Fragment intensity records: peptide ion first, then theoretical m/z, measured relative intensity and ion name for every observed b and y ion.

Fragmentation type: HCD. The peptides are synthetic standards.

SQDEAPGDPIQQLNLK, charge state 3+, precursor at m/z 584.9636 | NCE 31
147.113 81% [y1]
216.098 50% [b2]
244.166 5% [y4 2+]
260.197 17% [y2]
331.125 30% [b3]
372.224 4% [y6 2+]
374.240 19% [y3]
460.167 24% [b4]
477.293 50% [y8 2+]
487.324 19% [y4]
531.205 51% [b5]
534.806 1% [y9 2+]
611.843 23% [y11 2+]
615.382 34% [y5]
628.257 8% [b6]
685.279 1% [b7]
743.441 100% [y6]
800.306 26% [b8]
856.525 27% [y7]
897.358 2% [b9]
953.578 40% [y8]
1010.443 12% [b10]
1068.605 1% [y9]
1125.626 4% [y10]
1222.679 1% [y11]

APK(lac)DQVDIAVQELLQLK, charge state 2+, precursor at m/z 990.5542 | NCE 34
147.113 31% [y1]
169.097 18% [b2]
260.197 25% [y2]
369.213 100% [b3]
388.255 23% [y3]
470.243 8% [b8 2+]
484.240 42% [b4]
501.340 36% [y4]
505.761 15% [b9 2+]
555.295 8% [b10 2+]
612.299 27% [b5]
614.424 26% [y5]
683.846 14% [b12 2+]
711.367 19% [b6]
743.466 20% [y6]
826.394 27% [b7]
871.525 19% [y7]
939.478 26% [b8]
955.036 5% [y16 2+]
970.593 25% [y8]
1010.515 25% [b9]
1041.630 42% [y9]
1109.584 18% [b10]
1154.714 22% [y10]
1269.741 58% [y11]
1366.685 6% [b12]
1368.810 24% [y12]
1496.868 8% [y13]
1611.895 21% [y14]
1812.011 6% [y15]

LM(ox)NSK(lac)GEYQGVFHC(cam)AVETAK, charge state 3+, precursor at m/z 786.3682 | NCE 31
147.113 100% [y1]
218.150 9% [y2]
261.127 59% [b2]
319.198 11% [y3]
375.170 20% [b3]
448.240 16% [y4]
506.226 3% [b8 2+]
547.309 10% [y5]
570.255 16% [b9 2+]
618.346 2% [y6]
648.300 6% [b11 2+]
848.382 6% [b7]
848.393 18% [y15 2+]
1346.652 3% [y12]
1579.721 2% [b13]

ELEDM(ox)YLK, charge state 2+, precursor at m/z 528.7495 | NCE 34
147.113 99% [y1]
243.134 18% [b2]
260.197 15% [y2]
570.296 81% [y4]
685.323 100% [y5]

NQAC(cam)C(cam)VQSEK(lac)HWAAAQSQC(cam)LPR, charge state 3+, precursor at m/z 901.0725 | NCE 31
175.119 29% [y1]
243.109 21% [b2]
272.172 22% [y2]
314.146 7% [b3]
385.256 3% [y3]
444.721 1% [y7 2+]
474.177 1% [b4]
760.377 1% [y6]
920.942 15% [y15 2+]
959.473 100% [y8]
971.420 1% [b16 2+]
1078.965 2% [b18 2+]
1287.626 1% [y11]
1624.801 1% [y13]

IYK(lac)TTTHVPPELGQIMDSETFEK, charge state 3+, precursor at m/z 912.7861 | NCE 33
147.113 13% [y1]
276.155 14% [y2]
277.155 16% [b2]
340.187 9% [b5 2+]
423.224 24% [y3]
459.240 5% [b7 2+]
477.271 31% [b3]
508.774 8% [b8 2+]
524.271 28% [y4]
557.301 5% [b9 2+]
578.318 6% [b4]
653.314 6% [y5]
670.348 8% [b11 2+]
726.890 4% [b12 2+]
740.346 26% [y6]
755.401 3% [b13 2+]
812.382 6% [y14 2+]
819.430 3% [b14 2+]
855.373 50% [y7]
860.909 48% [y15 2+]
917.473 39% [b7]
986.414 100% [y8]
1016.541 83% [b8]
1099.498 51% [y9]
1113.594 5% [b9]
1130.544 4% [y20 2+]
1227.556 10% [y10]
1230.602 6% [y21 2+]
1231.101 6% [b21 2+]
1284.578 35% [y11]
1339.689 16% [b11]
1397.662 16% [y12]
1452.773 6% [b12]
1509.795 10% [b13]
1526.704 6% [y13]
1623.757 9% [y14]
1637.853 6% [b14]
1720.810 34% [y15]

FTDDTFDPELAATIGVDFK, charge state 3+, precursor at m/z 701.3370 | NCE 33
147.113 100% [y1]
249.123 22% [b2]
294.181 58% [y2]
364.150 28% [b3]
409.208 32% [y3]
508.277 20% [y4]
565.298 78% [y5]
678.382 49% [y6]
779.430 53% [y7]
842.320 38% [b7]
850.467 69% [y8]
921.504 61% [y9]
1068.416 68% [b9]